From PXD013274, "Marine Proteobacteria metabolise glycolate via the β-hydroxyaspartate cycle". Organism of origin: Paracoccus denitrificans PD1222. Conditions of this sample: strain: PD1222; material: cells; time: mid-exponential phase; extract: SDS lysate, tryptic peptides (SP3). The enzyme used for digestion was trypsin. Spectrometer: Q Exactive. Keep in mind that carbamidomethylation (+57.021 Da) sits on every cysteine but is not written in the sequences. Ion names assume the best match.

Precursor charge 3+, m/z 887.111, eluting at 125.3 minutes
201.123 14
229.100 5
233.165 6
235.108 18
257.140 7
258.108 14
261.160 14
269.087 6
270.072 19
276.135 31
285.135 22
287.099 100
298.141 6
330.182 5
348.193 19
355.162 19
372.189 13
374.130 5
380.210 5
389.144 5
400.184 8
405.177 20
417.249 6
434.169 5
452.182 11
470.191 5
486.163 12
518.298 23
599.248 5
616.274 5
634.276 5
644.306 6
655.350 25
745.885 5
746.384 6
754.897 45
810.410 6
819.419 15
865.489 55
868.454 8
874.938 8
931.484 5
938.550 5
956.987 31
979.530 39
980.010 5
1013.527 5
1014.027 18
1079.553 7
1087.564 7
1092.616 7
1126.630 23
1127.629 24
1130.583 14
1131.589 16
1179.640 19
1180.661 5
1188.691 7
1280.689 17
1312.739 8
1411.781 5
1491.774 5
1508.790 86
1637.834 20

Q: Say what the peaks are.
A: 201.12 is int. IS; 229.10 is int. PM; 233.17 is int. FI-CO; 235.11 is int. SF; 258.11 is int. QE; 261.16 is int. FI; 269.09 is b3-H2O+; 270.07 is b3-NH3+; 276.14 is int. FQ; 287.10 is b3+; 330.18 is int. ISF-H2O; 348.19 is int. ISF; 355.16 is int. QEP; 372.19 is a4+; 400.18 is b4+; 405.18 is int. FQE; 417.25 is y3+; 470.19 is b5-NH3+; 518.30 is y4+; 616.27 is b6-H2O+; 634.28 is b6+; 644.31 is int. PMTSLN; 655.35 is y5+; 745.89 is y13-H2O++; 746.38 is y13-NH3++; 754.90 is y13++; 810.41 is y14-H2O++; 819.42 is y14++; 865.49 is y7+; 874.94 is y15-NH3++; 956.99 is y16++; 979.53 is y8+; 1013.53 is y17++; 1092.62 is y9+; 1130.58 is y19++; 1179.64 is y10+; 1280.69 is y11+; 1491.77 is y13-NH3+; 1508.79 is y13+; 1637.83 is y14+

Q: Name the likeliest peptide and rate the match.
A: GNDISFIFQEPMTSLNPLHTLER - 0.99

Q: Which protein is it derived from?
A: ABC transporter related protein (Pden_1804, A1B307), residues 88 to 110.

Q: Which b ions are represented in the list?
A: b3, b4 and b6.

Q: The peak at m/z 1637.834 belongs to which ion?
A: The signal at m/z 1637.834 is annotated y14+: the last 14 residues (EPMTSLNPLHTLER), charge 1+.